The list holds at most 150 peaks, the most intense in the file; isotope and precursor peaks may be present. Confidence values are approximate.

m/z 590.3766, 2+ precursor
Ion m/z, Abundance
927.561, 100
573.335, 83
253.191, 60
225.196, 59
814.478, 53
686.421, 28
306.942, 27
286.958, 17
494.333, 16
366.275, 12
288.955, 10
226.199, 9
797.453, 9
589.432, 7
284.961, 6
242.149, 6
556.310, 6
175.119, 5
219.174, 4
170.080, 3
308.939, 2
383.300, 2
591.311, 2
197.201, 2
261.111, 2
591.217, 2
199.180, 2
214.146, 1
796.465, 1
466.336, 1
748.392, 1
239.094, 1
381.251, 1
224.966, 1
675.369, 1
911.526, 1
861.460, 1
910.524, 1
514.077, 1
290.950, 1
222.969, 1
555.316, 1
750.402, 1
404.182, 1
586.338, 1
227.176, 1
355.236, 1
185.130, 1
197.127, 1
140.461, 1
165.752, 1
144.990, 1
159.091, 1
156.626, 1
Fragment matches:
- 175.119: y1 +R
- 573.335: y5
- 686.421: y6 +I
- 814.478: y7 +Q
- 927.561: y8 +L
- 253.191: b2 +[+26.0157]-LL
- 366.275: b3 +L
- 494.333: b4 +Q
- 556.310: y5-NH3
- 796.465: y7-H2O
- 797.453: y7-NH3
- 225.196: a2
- 466.336: a4
- 199.180: int(LL-CO)
- 227.176: int(LL)
- 242.149: int(LQ)
- 355.236: int(LLQ)
- 226.199: a2 13C
First choice: [+26.0157]-LLLQIPSTIR [85%]; alternatively anything else [15%]
Modified residues: an acetaldehyde adduct on the N-terminus; Calculated mass: 1178.7387 Da; Matched intensity: 81%; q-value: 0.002; From protein: Exostosin-1 (EXT1, Q16394); Residues: 385-394; Neutral mass: 1178.739 Da; Residues the ladder does not order: L1-L2, P6-I9

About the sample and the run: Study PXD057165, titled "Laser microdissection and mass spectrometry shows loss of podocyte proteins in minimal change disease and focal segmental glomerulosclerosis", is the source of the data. The material is from Homo sapiens. The sample: material: kidney glomeruli (laser-microdissected, FFPE biopsy); clinical group: membranous nephropathy. The peptides come from proteins digested with trypsin. Spectra from Q Exactive.